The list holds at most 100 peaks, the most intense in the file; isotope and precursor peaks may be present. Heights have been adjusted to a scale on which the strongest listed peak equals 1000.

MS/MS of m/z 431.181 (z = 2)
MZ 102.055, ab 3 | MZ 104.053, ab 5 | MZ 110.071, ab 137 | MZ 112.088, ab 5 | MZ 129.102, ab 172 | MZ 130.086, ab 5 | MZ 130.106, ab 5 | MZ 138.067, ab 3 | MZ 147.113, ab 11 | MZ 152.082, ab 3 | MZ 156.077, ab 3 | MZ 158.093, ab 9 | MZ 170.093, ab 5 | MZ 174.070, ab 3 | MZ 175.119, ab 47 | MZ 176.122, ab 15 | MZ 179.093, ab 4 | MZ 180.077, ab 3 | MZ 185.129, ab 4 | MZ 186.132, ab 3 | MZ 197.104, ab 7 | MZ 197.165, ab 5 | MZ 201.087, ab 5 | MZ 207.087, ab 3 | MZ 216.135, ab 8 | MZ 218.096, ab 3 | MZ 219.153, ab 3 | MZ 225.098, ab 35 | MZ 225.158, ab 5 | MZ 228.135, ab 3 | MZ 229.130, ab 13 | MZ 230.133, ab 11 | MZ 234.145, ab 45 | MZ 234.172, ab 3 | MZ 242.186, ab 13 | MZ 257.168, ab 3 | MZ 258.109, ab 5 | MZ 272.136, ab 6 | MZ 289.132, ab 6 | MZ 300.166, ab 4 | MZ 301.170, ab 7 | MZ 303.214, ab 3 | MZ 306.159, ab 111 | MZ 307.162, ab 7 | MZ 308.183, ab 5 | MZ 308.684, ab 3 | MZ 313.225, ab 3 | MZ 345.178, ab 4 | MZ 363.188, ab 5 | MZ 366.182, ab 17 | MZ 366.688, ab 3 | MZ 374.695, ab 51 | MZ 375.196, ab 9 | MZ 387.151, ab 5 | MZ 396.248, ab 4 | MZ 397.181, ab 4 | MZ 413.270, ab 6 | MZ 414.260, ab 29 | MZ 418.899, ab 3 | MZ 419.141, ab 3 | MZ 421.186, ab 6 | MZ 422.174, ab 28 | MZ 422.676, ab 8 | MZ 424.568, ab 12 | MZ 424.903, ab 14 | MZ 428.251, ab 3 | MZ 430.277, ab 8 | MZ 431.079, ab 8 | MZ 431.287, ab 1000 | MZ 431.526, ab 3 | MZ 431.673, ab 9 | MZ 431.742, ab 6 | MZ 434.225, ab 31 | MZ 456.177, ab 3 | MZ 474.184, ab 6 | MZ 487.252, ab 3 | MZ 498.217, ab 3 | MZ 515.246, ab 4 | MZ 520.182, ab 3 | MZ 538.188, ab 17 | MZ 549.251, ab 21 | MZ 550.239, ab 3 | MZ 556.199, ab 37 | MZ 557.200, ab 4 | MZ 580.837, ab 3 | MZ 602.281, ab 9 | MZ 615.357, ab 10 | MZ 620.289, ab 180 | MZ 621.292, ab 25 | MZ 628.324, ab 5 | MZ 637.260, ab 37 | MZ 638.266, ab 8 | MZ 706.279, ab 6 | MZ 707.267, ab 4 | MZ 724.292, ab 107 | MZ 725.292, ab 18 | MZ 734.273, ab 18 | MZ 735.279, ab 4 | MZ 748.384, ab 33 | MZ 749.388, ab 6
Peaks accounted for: 175.119 y1, 306.159 y2, 421.186 y3, 637.260 y5, 724.292 y6, 225.098 b2, 556.199 b5, 158.093 y1-NH3, 289.132 y2-NH3, 706.279 y6-H2O, 707.267 y6-NH3, 207.087 b2-H2O, 538.188 b5-H2O, 197.104 a2, 422.174 p-H2O^2+, 419.141 int(SSED), 102.055 imm(E), 104.053 imm(M), 110.071 imm(H), 112.088 imm(R-NH3), 176.122 y1 isotope, 307.162 y2 isotope, 422.676 p-H2O^2+ isotope, 557.200 b5 isotope, 638.266 y5 isotope, 725.292 y6 isotope
Potential peptides:
1. HSSEDMR | 99%
Mods: none
Formula: C32H52N12O14S
Monoisotopic mass: 860.3447 Da
Matched intensity: 26%
Source protein: Rad50/SbcC-type AAA domain-containing protein (Amuc_0328, B2UMW2)
Residues: 238-244
Organism: Akkermansia muciniphila
Neutral mass: 860.347 Da
Order not shown by the fragments: S3-E4
Further peaks fit a co-eluting peptide: LKADAESK, 2+, precursor 431.24. Ions: 147.113 y1, 234.145 y2, 242.186 b2, 313.225 b3, 363.188 y3, 428.251 b4, 434.225 y4, 549.251 y5, 620.289 y6, 748.384 y7

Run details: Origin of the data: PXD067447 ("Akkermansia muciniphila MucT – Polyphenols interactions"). The sample derives from Akkermansia muciniphila ATCC BAA-835. The sample: strain: MucT (ATCC BAA-835); material: cells; medium: basal medium; treatment: vehicle control; time: 21 h. Protein cleavage by trypsin. Acquisition: HCD on Orbitrap Exploris 480.